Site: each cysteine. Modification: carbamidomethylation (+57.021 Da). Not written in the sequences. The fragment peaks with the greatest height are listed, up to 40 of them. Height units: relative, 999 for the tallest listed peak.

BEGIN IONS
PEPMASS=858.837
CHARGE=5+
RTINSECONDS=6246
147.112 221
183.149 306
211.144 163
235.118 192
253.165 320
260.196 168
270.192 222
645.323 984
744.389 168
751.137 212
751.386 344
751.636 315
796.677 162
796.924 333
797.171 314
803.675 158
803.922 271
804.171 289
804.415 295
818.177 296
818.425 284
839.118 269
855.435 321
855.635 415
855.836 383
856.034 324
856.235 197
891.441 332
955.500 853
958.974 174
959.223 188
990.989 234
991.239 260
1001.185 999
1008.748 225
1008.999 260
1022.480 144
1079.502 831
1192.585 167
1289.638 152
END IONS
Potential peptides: {"LRPHYPLMPTRPVPSYIQRPDYADHPLGMSESEQALK": 0.90}
PTMs: none; Molecular formula: C192H297N53O55S2; Theoretical neutral mass: 4289.1514 Da; Intensity explained: 63%; Bond coverage: 11 of 36; From protein: Methionine aminopeptidase 1 (METAP1, P53582); Stretches of unproven order: L1-R2, P3-D21, Y22-D24, E31-A35
Annotation:
147.112	y1
183.149	internal PL-CO
211.144	internal PL
235.118	internal PH
253.165	b2-NH3
260.196	y2
270.192	b2
645.323	y12^2+
804.415	y7
839.118	b21^3+
855.435	prec-NH3^5+
855.635	prec-NH3^5+ 13C
855.836	prec-NH3^5+ 13C2
856.034	prec-NH3^5+ 13C3
891.441	y8
955.500	b24^3+
1001.185	b25^3+
1022.480	y9
1079.502	y10
1192.585	y11
1289.638	y12

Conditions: Sample source (organism): Homo sapiens. Sample conditions: run type: fraction series; strain: HEK293; material: cells; dose: 250 µg peptide; fraction: 06. Protease: trypsin. Precursors were fragmented using HCD.